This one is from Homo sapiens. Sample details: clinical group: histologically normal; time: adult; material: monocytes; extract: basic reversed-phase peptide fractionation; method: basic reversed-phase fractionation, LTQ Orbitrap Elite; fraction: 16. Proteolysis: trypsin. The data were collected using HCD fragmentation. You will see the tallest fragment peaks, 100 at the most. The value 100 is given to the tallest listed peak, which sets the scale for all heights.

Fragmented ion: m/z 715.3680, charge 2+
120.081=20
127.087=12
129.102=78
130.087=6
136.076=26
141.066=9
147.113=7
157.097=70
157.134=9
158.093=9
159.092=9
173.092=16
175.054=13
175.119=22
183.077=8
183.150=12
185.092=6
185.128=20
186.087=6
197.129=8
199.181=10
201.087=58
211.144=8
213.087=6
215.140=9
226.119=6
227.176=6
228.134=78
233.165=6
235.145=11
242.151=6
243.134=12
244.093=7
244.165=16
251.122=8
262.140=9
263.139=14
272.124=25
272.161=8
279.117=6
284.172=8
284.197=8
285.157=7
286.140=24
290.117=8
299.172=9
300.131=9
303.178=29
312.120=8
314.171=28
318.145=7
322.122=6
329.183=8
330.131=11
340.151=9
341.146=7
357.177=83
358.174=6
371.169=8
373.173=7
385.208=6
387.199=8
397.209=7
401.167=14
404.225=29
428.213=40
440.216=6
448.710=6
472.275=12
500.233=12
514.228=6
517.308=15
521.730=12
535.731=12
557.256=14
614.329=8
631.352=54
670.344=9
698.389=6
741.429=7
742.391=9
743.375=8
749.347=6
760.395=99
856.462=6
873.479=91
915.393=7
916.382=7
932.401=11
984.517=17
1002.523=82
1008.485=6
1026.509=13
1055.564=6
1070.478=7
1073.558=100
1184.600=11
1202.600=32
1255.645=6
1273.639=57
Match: (carb)-IAEAEIENLTGAR
Confidence in the match: 99%
Error: +0.4 ppm
Intensity explained: 70%
Order taken from the database: G11-A12
Peak identities: 129.102 = a(1)+, 157.097 = b(1)+, 158.093 = y(1)-NH3+, 173.092 = int(AE-CO), 175.119 = y(1)+, 183.077 = int(AE-H2O), 197.129 = int(LT-H2O), 201.087 = int(AE), 215.140 = int(LT), 228.134 = b(2)+, 243.134 = int(EI), 244.093 = int(EN), 272.124 = int(AEA), 272.161 = int(LTG), 303.178 = y(3)+, 312.120 = int(EAE-H2O), 314.171 = int(AEI), 329.183 = a(3)+, 330.131 = int(EAE), 357.177 = b(3)+, 387.199 = y(4)-NH3+, 401.167 = int(AEAE), 404.225 = y(4)+, 428.213 = b(4)+, 517.308 = y(5)+, 557.256 = b(5)+, 614.329 = y(6)-NH3+, 631.352 = y(6)+, 670.344 = b(6)+, 742.391 = y(7)-H2O+, 743.375 = y(7)-NH3+, 760.395 = y(7)+, 873.479 = y(8)+, 984.517 = y(9)-H2O+, 1002.523 = y(9)+, 1026.509 = b(9)+, 1073.558 = y(10)+, 1202.600 = y(11)+, 1273.639 = y(12)+